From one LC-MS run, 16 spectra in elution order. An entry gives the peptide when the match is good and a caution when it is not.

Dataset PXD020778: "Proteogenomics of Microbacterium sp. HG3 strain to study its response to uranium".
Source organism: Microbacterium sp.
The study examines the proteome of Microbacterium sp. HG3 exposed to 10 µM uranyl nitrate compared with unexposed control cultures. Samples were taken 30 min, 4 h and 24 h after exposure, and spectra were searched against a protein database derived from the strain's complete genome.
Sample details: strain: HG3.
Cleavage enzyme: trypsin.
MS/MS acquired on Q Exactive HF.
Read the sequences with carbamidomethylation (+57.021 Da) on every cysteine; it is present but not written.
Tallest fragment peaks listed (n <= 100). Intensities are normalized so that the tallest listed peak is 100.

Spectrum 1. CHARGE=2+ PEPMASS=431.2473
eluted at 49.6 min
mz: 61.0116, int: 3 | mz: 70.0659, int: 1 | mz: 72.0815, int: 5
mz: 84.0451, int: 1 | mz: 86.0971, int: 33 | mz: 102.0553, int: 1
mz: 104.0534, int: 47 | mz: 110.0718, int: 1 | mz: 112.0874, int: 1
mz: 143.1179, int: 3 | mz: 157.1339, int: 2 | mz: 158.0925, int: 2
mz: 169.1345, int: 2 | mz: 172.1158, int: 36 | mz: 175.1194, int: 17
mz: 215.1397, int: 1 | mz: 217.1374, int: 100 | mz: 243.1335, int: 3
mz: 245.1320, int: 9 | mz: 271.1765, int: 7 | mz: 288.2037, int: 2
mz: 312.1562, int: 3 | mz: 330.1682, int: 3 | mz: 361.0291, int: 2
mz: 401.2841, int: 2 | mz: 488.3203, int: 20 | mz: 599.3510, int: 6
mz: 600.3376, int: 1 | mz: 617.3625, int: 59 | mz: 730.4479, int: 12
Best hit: MIESLLR (confidence 0.99)
Precursor neutral mass: 860.480 Da
What each peak is: 84.0451 imm E-H2O, 86.0971 imm L/I, 102.0553 imm E, 104.0534 imm M, 112.0874 imm R-NH3, 158.0925 y1-NH3, 175.1194 y1, 215.1397 internal IE-CO, 217.1374 a2, 243.1335 internal IE, 245.1320 b2, 271.1765 y2-NH3, 288.2037 y2, 312.1562 internal IES-H2O, 330.1682 internal IES, 401.2841 y3, 488.3203 y4, 599.3510 y5-H2O, 600.3376 y5-NH3, 617.3625 y5, 730.4479 y6

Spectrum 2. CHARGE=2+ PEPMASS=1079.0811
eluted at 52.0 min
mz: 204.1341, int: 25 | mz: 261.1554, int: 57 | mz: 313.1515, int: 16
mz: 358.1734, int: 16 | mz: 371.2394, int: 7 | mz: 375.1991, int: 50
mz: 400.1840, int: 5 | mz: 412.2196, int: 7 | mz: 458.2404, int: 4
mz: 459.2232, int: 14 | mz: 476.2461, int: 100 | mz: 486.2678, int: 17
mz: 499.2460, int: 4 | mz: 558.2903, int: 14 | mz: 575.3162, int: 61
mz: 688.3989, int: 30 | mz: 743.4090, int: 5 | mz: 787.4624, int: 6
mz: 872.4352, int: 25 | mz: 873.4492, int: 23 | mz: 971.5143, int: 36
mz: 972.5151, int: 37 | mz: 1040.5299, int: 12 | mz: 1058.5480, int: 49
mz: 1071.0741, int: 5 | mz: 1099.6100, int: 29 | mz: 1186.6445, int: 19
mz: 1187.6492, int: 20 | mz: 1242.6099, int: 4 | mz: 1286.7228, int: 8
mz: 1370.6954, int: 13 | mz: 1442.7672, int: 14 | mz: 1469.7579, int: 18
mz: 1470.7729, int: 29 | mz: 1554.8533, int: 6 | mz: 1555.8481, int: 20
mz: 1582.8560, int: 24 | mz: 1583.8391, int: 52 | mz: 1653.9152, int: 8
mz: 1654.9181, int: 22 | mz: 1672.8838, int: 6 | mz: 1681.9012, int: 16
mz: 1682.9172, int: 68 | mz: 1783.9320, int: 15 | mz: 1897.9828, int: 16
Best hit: TLRDSGLEVSPSQVIVTNGGK (confidence 0.99)
Precursor neutral mass: 2156.148 Da
What each peak is: 204.1341 y2, 261.1554 y3, 313.1515 internal PSQ, 358.1734 y4-NH3, 371.2394 b3, 375.1991 y4, 400.1840 internal SPSQ, 412.2196 internal PSQV, 458.2404 y5-H2O, 459.2232 y5-NH3, 476.2461 y5, 486.2678 b4, 558.2903 y6-NH3, 575.3162 y6, 688.3989 y7, 743.4090 b7, 787.4624 y8, 971.5143 b9, 972.5151 b9 isotope, 1040.5299 b10-H2O, 1058.5480 b10, 1099.6100 y11, 1186.6445 y12, 1187.6492 y12 isotope, 1370.6954 b13, 1469.7579 b14, 1470.7729 b14 isotope, 1554.8533 a15, 1582.8560 b15, 1653.9152 a16, 1681.9012 b16

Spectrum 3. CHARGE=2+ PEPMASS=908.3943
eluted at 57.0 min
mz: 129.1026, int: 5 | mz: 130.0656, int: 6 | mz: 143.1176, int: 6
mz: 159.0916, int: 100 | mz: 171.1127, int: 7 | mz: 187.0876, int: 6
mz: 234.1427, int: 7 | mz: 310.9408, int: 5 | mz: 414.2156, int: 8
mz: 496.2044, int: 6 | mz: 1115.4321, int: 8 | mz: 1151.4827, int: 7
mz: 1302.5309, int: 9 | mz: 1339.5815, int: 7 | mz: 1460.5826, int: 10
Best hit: VAWGTSVDDM[Oxidation]IEM[Oxidation]DSK (confidence 0.90)
Precursor neutral mass: 1814.774 Da
What each peak is: 129.1026 y1-H2O, 143.1176 a2, 159.0916 imm W, 171.1127 b2, 234.1427 y2, 414.2156 b4, 496.2044 y4, 1115.4321 y9

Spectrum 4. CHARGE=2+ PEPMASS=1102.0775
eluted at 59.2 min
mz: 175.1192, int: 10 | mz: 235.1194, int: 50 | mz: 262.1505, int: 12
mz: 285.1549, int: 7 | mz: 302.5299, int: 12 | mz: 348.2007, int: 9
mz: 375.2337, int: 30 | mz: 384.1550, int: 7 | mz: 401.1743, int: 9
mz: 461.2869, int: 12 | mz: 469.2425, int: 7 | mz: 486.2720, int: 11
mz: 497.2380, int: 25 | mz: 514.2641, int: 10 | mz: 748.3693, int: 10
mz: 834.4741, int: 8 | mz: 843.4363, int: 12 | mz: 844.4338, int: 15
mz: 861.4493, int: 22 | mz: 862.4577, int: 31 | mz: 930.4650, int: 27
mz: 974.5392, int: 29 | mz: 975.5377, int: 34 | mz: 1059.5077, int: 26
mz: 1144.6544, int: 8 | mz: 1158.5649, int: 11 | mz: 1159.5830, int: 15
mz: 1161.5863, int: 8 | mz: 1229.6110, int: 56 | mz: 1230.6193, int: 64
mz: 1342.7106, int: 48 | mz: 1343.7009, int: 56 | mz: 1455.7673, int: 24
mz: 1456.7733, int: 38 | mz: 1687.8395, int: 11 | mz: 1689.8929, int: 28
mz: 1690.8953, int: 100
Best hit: ASGANLPHLIAVESPQQDISR (confidence 0.99)
Precursor neutral mass: 2202.140 Da
What each peak is: 175.1192 y1, 235.1194 internal PH, 262.1505 y2, 348.2007 internal LPH, 375.2337 y3, 384.1550 b5-NH3, 401.1743 b5, 461.2869 internal LPHL, 497.2380 b6-NH3, 514.2641 b6, 748.3693 b8, 843.4363 y7, 844.4338 b9-NH3, 861.4493 b9, 930.4650 y8, 974.5392 b10, 975.5377 b10 isotope, 1059.5077 y9, 1144.6544 b12, 1158.5649 y10, 1229.6110 y11, 1230.6193 y11 isotope, 1342.7106 y12, 1343.7009 b14-NH3, 1455.7673 y13, 1456.7733 y13 isotope, 1689.8929 y15

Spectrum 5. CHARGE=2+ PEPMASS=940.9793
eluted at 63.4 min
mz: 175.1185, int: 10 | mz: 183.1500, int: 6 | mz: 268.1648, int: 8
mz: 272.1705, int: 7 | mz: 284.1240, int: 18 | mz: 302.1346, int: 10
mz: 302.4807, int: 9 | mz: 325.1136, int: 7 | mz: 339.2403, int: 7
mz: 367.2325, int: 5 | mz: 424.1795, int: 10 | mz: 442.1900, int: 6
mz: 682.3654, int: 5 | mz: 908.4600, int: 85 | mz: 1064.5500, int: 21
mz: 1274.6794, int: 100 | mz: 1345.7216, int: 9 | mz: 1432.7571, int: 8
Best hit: DSVFSAPLGVPEHAEVAR (confidence 0.90)
Precursor neutral mass: 1879.944 Da
What each peak is: 175.1185 y1, 268.1648 internal PLG, 284.1240 b3-H2O, 302.1346 b3, 367.2325 internal PLGV, 682.3654 y6, 908.4600 y8, 1064.5500 y10, 1274.6794 y12, 1345.7216 y13, 1432.7571 y14

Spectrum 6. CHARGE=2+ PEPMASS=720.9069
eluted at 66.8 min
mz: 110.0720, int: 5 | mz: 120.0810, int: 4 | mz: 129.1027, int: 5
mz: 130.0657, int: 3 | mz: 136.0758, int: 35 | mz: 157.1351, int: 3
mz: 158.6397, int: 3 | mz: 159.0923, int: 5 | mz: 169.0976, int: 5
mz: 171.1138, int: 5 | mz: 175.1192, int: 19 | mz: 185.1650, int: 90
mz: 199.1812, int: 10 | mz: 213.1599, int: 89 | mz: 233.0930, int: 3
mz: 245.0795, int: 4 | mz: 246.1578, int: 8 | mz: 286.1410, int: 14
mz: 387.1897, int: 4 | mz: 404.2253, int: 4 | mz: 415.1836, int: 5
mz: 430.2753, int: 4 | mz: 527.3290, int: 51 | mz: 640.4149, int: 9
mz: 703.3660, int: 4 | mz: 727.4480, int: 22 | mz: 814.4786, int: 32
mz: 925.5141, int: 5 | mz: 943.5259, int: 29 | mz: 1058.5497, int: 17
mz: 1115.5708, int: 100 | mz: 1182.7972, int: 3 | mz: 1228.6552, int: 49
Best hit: VIIGDESSLPAIAR (confidence 0.99)
Precursor neutral mass: 1439.799 Da
What each peak is: 169.0976 internal PA, 171.1138 internal IG, 175.1192 y1, 185.1650 a2, 213.1599 b2, 245.0795 internal DE, 246.1578 y2, 286.1410 internal IGD, 415.1836 internal IGDE, 430.2753 y4, 527.3290 y5, 640.4149 y6, 727.4480 y7, 814.4786 y8, 925.5141 y9-H2O, 943.5259 y9, 1058.5497 y10, 1115.5708 y11, 1228.6552 y12

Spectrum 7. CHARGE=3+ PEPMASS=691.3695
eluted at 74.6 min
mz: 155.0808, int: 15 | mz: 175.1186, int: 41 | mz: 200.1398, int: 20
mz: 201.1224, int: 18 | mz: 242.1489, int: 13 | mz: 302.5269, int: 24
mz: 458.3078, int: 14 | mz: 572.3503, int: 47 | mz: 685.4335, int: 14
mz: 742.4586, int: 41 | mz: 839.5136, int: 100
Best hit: MKIGILTSGGDCPGLNAVIR (confidence 0.90)
Precursor neutral mass: 2071.087 Da
What each peak is: 155.0808 internal PG, 175.1186 y1, 458.3078 y4, 572.3503 y5, 685.4335 y6, 742.4586 y7, 839.5136 y8

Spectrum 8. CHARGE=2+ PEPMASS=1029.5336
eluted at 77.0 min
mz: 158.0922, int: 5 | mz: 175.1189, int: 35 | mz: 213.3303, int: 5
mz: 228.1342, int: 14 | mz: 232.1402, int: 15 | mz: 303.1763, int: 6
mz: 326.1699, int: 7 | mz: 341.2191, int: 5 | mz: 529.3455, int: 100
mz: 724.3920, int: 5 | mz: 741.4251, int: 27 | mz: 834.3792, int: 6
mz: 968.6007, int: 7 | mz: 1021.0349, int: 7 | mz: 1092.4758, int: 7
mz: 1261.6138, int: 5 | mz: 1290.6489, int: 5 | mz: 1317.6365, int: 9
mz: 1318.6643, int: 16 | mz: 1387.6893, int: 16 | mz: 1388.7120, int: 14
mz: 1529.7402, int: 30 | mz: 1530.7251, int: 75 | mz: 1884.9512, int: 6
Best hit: FGSEEQRQELLPDLLAGR (confidence 0.90)
Precursor neutral mass: 2057.053 Da
What each peak is: 158.0922 y1-NH3, 175.1189 y1, 232.1402 y2, 303.1763 y3, 326.1699 internal LPD, 529.3455 y5, 724.3920 y7-NH3, 741.4251 y7, 834.3792 b7, 1021.0349 precursor-NH3(2+), 1317.6365 b11, 1529.7402 b13

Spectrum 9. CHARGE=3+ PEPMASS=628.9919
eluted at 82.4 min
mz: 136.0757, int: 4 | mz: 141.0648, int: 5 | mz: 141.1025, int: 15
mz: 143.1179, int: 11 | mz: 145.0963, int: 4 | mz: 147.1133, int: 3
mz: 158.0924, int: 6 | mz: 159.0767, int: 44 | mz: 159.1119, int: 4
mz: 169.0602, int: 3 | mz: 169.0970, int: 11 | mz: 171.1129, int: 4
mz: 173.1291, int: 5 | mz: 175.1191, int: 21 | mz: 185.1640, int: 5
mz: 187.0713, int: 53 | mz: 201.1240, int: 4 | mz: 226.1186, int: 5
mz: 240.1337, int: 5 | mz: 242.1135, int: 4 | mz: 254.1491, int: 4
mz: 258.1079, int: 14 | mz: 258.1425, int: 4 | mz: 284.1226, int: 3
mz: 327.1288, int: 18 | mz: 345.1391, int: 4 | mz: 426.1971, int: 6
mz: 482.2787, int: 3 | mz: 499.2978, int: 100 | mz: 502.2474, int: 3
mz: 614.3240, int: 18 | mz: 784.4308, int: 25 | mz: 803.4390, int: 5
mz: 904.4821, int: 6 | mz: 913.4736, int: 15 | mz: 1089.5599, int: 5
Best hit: DAASVGVTASLEGIDPAGVR (confidence 0.90)
Precursor neutral mass: 1883.954 Da
What each peak is: 141.1025 internal PA-CO, 143.1179 internal GI-CO, 158.0924 y1-NH3, 159.0767 a2, 169.0602 b2-H2O, 169.0970 internal PA, 171.1129 internal GI, 173.1291 internal VT-CO, 175.1191 y1, 187.0713 b2, 201.1240 internal VT, 226.1186 internal PAG, 240.1337 internal ASV-H2O, 258.1079 b3, 258.1425 internal ASV, 284.1226 internal DPA, 327.1288 b4-H2O, 345.1391 b4, 426.1971 b5-H2O, 499.2978 y5, 614.3240 y6, 784.4308 y8, 913.4736 y9

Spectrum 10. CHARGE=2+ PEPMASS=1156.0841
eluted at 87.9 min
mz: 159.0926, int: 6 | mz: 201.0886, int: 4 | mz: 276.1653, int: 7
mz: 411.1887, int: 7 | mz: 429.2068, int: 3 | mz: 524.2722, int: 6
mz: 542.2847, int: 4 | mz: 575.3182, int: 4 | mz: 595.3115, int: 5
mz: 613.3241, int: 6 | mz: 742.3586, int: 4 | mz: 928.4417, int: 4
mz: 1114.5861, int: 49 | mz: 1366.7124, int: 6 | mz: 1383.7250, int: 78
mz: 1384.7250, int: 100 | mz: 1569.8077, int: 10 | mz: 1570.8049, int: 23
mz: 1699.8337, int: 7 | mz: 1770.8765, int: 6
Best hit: EELGLAEWPTAPGQGSLAVETR (confidence 0.90)
Precursor neutral mass: 2310.154 Da
What each peak is: 159.0926 imm W, 201.0886 internal AE, 276.1653 y2, 411.1887 b4-H2O, 524.2722 b5-H2O, 542.2847 b5, 575.3182 y5, 595.3115 b6-H2O, 613.3241 b6, 742.3586 b7, 928.4417 b8, 1114.5861 y11, 1366.7124 y14-NH3, 1383.7250 y14, 1384.7250 y14 isotope, 1569.8077 y15

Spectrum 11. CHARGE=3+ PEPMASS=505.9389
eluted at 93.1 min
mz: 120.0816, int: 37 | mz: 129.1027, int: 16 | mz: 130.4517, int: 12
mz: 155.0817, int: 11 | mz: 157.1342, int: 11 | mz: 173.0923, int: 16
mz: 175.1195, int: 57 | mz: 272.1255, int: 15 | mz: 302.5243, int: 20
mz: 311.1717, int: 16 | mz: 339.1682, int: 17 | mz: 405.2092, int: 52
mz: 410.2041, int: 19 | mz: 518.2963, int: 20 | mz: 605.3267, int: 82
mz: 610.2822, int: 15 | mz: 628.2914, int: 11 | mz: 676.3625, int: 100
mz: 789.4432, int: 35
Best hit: EAGVAAEVIASITER (confidence 0.99)
Precursor neutral mass: 1514.795 Da
What each peak is: 173.0923 a2, 175.1195 y1, 272.1255 internal AAE, 339.1682 b4-H2O, 405.2092 y3, 410.2041 b5-H2O, 518.2963 y4, 605.3267 y5, 610.2822 b7-H2O, 628.2914 b7, 676.3625 y6, 789.4432 y7

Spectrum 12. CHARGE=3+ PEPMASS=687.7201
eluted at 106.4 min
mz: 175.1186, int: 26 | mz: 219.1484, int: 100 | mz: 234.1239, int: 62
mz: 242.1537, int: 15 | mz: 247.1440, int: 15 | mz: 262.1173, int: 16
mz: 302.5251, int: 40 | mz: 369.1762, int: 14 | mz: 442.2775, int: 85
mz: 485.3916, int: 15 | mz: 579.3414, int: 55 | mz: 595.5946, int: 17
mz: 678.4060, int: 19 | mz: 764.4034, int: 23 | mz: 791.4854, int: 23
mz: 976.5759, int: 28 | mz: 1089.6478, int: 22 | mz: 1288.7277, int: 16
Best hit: VFGDAGLLAQLNAIVHPAVR (confidence 0.90)
Precursor neutral mass: 2060.138 Da
What each peak is: 175.1186 y1, 219.1484 a2, 247.1440 b2, 442.2775 y4, 579.3414 y5, 678.4060 y6, 791.4854 y7, 976.5759 y9, 1089.6478 y10, 1288.7277 y12

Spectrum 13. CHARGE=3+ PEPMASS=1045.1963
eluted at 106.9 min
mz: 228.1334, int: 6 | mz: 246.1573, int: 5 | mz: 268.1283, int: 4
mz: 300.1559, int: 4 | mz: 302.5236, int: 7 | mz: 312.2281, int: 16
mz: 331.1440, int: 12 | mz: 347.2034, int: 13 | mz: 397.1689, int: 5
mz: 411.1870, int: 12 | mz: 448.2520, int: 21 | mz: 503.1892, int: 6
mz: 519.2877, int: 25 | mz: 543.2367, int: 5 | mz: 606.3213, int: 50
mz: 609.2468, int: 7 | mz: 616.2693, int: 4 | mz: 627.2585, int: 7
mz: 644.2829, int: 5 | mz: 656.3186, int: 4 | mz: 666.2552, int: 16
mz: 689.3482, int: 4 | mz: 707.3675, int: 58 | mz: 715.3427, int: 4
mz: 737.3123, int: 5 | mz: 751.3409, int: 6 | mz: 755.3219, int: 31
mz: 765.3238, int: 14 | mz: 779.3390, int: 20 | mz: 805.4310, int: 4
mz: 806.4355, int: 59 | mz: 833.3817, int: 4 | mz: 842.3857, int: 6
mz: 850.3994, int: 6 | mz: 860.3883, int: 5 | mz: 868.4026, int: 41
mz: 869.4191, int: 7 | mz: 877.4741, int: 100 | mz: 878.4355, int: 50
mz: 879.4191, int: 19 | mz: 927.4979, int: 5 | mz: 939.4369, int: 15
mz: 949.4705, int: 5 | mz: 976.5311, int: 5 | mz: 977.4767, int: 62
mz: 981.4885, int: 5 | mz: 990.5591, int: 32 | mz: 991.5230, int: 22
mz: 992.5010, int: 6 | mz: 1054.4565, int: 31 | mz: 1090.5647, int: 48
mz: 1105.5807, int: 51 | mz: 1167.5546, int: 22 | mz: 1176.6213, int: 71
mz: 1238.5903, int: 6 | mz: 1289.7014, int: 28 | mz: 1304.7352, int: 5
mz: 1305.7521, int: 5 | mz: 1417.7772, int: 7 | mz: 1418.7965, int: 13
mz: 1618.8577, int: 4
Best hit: VLVYGDCAVIPDPTSEQLADIAVTSATTAR (confidence 0.99)
Precursor neutral mass: 3132.567 Da
What each peak is: 246.1573 y2, 300.1559 internal LAD, 312.2281 b3, 331.1440 internal CAV, 347.2034 y3, 411.1870 internal PDPT, 448.2520 y4, 519.2877 y5, 606.3213 y6, 627.2585 internal PDPTSE, 707.3675 y7, 806.4355 y8, 877.4741 y9, 977.4767 b9, 990.5591 y10, 1090.5647 b10, 1105.5807 y11, 1176.6213 y12, 1289.7014 y13, 1417.7772 y14

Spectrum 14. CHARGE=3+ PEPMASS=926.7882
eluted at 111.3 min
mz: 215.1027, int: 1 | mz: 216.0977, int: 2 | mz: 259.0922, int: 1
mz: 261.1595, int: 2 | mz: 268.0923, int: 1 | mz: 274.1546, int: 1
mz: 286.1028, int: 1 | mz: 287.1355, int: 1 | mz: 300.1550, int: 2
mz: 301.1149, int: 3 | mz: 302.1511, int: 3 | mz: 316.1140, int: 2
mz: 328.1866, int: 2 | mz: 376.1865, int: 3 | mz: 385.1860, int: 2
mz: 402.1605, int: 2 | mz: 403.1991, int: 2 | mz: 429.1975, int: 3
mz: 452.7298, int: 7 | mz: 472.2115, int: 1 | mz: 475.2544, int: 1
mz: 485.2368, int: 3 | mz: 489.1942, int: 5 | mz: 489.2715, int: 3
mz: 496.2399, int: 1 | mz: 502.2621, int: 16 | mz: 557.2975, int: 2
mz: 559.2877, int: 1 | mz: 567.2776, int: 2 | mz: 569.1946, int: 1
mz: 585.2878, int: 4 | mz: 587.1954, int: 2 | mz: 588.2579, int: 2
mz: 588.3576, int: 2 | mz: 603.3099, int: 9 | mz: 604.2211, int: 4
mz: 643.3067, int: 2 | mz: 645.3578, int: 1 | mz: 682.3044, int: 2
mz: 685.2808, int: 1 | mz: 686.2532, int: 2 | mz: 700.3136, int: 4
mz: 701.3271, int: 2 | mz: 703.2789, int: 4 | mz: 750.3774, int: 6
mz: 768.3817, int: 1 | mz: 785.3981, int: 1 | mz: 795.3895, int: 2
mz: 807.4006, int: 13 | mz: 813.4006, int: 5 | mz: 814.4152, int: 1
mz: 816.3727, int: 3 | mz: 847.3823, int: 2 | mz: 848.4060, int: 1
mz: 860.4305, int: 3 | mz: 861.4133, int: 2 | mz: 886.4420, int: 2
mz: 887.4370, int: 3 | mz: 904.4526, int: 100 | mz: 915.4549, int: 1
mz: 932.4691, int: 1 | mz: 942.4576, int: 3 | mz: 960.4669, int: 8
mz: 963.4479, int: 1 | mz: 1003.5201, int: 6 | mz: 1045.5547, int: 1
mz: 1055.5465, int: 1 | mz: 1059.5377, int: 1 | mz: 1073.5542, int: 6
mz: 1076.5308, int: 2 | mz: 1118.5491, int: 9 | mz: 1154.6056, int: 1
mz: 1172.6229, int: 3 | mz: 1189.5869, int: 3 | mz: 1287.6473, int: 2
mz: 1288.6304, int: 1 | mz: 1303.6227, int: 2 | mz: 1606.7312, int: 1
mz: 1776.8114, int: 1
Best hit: LGEEGVDLFLVDSTNADVPGFTPTER (confidence 0.99)
Precursor neutral mass: 2777.343 Da
What each peak is: 215.1027 internal VD, 216.0977 internal TN, 259.0922 internal EE, 261.1595 internal LF, 287.1355 y2-NH3, 300.1550 b3, 301.1149 internal NAD, 302.1511 internal PGF, 316.1140 internal GEE, 328.1866 internal VDL, 376.1865 internal DLF, 402.1605 internal TNAD, 403.1991 internal PGFT, 429.1975 b4, 452.7298 y8(2+), 475.2544 internal VDLF, 485.2368 y4-NH3, 489.2715 internal DLFL, 502.2621 y4, 567.2776 b6-H2O, 585.2878 b6, 603.3099 y5, 643.3067 y12-H2O(2+), 682.3044 b7-H2O, 700.3136 b7, 750.3774 y6, 795.3895 b8-H2O, 807.4006 y7, 813.4006 b8, 886.4420 y8-H2O, 904.4526 y8, 932.4691 a9, 942.4576 b9-H2O, 960.4669 b9, 1003.5201 y9, 1045.5547 a10, 1055.5465 b10-H2O, 1073.5542 b10, 1118.5491 y10, 1154.6056 b11-H2O, 1172.6229 b11, 1189.5869 y11, 1287.6473 b12, 1303.6227 y12, 1606.7312 y15

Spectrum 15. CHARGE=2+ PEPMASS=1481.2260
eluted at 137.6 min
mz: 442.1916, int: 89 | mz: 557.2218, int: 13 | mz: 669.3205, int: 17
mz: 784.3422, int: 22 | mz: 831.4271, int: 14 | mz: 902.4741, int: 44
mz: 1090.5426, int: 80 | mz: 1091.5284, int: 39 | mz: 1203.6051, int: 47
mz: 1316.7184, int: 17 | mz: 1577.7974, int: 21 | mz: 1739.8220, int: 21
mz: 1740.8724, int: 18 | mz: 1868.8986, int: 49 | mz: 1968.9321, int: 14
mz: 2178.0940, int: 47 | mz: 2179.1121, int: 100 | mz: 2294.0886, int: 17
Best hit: GVADPTGADPLVEYEMLLGMATGQAEAVR (confidence 0.90)
Precursor neutral mass: 2960.437 Da
What each peak is: 442.1916 internal PTGAD, 669.3205 b8, 784.3422 b9, 831.4271 y8, 902.4741 y9, 1090.5426 y11, 1203.6051 y12, 1316.7184 y13, 1739.8220 y16, 1868.8986 y17, 2178.0940 y20, 2179.1121 y20 isotope

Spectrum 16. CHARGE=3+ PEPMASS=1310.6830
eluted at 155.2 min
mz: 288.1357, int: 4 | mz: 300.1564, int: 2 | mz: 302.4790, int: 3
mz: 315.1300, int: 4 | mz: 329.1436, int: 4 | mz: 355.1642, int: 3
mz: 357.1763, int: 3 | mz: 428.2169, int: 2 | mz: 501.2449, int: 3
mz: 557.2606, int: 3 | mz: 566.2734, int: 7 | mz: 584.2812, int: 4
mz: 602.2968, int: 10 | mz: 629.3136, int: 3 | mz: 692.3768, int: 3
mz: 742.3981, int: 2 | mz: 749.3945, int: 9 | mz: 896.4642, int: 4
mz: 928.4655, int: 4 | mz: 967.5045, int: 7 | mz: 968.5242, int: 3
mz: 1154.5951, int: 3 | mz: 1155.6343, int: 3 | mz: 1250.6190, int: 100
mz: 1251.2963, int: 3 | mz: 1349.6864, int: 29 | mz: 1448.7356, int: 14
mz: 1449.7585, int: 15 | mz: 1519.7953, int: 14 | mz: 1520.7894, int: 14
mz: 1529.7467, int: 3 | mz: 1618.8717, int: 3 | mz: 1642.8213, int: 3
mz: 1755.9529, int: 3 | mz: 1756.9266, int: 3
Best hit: TWGGVTPTTSLELADLILDQAEVAVVPGEAFGPSGYIR (confidence 0.45) / TWGGVTPTTSLELADLILDQAEVAVVPGEAFGPSGYLR (confidence 0.45)
I/L variants: identical fragment masses.
Precursor neutral mass: 3929.027 Da
What each peak is (top candidate): 288.1357 b2, 300.1564 internal TPT, 315.1300 internal DQA, 329.1436 internal QAE, 355.1642 internal PGEA, 357.1763 internal LDQ, 428.2169 internal LDQA, 501.2449 b5, 584.2812 b6-H2O, 602.2968 b6, 629.3136 internal PTTSLE, 692.3768 y6, 749.3945 y7, 896.4642 y8, 967.5045 y9, 1250.6190 y12, 1349.6864 y13, 1448.7356 y14, 1519.7953 y15, 1520.7894 y15 isotope, 1529.7467 b15, 1618.8717 y16, 1642.8213 b16, 1755.9529 y34-H2O(2+)